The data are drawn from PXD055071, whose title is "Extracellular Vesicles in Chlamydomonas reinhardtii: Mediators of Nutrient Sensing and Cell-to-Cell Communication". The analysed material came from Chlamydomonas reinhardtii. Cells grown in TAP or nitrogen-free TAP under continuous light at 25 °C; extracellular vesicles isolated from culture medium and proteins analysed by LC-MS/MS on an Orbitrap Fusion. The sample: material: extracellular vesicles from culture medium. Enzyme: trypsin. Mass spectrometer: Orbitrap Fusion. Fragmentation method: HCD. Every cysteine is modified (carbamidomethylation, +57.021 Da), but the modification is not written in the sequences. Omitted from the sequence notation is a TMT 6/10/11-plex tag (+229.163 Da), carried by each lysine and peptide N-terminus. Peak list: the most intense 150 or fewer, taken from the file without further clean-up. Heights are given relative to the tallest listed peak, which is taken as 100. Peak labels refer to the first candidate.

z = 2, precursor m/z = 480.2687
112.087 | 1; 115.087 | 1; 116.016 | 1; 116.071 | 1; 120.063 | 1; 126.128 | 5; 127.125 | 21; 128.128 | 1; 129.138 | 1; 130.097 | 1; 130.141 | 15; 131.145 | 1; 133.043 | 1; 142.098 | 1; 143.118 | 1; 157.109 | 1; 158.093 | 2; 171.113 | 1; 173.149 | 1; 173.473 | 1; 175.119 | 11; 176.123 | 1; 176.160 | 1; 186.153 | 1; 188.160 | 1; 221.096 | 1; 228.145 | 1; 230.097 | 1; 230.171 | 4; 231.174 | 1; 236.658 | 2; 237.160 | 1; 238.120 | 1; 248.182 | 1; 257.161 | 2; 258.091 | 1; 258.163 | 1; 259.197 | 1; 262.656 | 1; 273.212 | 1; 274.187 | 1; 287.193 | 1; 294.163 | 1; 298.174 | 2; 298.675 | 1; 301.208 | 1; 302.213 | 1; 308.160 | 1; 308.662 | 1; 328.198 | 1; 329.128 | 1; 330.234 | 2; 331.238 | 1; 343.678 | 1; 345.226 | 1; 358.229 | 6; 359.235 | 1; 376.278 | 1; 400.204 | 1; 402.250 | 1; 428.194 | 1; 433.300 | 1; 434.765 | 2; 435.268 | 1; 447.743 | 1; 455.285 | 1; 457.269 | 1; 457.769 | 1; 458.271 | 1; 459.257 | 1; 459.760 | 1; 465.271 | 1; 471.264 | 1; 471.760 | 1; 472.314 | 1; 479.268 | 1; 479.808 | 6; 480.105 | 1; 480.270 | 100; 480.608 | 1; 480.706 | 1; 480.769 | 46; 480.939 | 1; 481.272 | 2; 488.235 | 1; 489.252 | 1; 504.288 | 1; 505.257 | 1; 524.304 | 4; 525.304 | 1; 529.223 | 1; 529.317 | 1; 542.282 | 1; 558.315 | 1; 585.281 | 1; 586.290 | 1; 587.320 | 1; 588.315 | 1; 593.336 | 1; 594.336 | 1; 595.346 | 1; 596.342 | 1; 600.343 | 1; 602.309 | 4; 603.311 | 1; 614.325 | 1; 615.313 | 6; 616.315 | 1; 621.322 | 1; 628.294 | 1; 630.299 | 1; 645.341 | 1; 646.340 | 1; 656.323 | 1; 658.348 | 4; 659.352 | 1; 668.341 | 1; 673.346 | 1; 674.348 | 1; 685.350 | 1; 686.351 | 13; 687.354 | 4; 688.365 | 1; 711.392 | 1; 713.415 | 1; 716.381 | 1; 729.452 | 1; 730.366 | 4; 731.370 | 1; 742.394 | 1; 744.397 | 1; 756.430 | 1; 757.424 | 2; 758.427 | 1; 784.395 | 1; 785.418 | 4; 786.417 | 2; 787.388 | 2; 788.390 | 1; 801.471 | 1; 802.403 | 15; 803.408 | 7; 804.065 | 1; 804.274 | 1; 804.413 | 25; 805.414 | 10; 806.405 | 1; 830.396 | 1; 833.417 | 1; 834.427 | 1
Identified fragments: 175.119 is y1 +R, 274.187 is y2 +V, 345.226 is y3 +A, 505.257 is y4 +C, 602.309 is y5 +P, 673.346 is y6 +A, 287.193 is b1 +G, 358.229 is b2 +A, 455.285 is b3 +P, 615.313 is b4 +C, 686.351 is b5 +A, 785.418 is b6 +V, 157.109 is y1-H2O, 158.093 is y1-NH3, 257.161 is y2-NH3, 328.198 is y3-NH3, 585.281 is y5-NH3, 656.323 is y6-NH3, 668.341 is b5-H2O, 259.197 is a1, 330.234 is a2, 587.320 is a4, 757.424 is a6, 471.264 is precursor-H2O(2+), 471.760 is precursor-NH3(2+), 480.270 is precursor(2+), 329.128 is int APC, 428.194 is int PCAV, 112.087 is immonium R-NH3, 133.043 is immonium C(cam), 230.171 is cleaved tag, 126.128 is tag reporter, 127.125 is tag reporter, 128.128 is tag reporter, 129.138 is tag reporter, 130.141 is tag reporter, 131.145 is tag reporter, 176.123 is y1+i, 231.174 is cleaved tag+i, 258.163 is y2-NH3+i, 331.238 is a2+i, 359.235 is b2+i, 480.769 is precursor(2+)+i, 481.272 is precursor(2+)+2i, 603.311 is y5+i, 616.315 is b4+i, 674.348 is y6+i, 687.354 is b5+i, 758.427 is a6+i, 786.417 is b6+i
Candidate: GAPCAVR - 0.99
PTMs: only the fixed ones; Elemental formula: C37[13C]4H71N12[15N]O11S; Explained intensity: 69%; Measured neutral mass: 958.523 Da